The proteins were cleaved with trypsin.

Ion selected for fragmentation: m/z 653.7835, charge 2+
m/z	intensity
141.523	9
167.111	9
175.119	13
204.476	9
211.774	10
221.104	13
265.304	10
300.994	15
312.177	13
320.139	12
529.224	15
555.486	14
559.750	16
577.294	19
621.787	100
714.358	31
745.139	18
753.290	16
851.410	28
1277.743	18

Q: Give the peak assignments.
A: y1 175.12 | y2 312.18 | y4 577.29 | y5 714.36 | y6 851.41 | p-CH4SO²⁺ 621.79

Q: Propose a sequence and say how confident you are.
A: [+42.0106]-M[+15.9949]EHHHQHHR (0.99)

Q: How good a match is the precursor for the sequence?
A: The theoretical value, m/z 653.7840, yields a relative error of -0.7 ppm.

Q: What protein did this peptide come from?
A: Ricin B-like lectin EULS3 (EULS3, Q945P1), residues 1 to 9 (other genes whose proteins hold it: 3).

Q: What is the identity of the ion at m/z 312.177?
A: The peak at m/z 312.177 is y2: the last 2 residues (HR), charge 1+.

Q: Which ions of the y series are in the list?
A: y1, y2, y4, y5 and y6.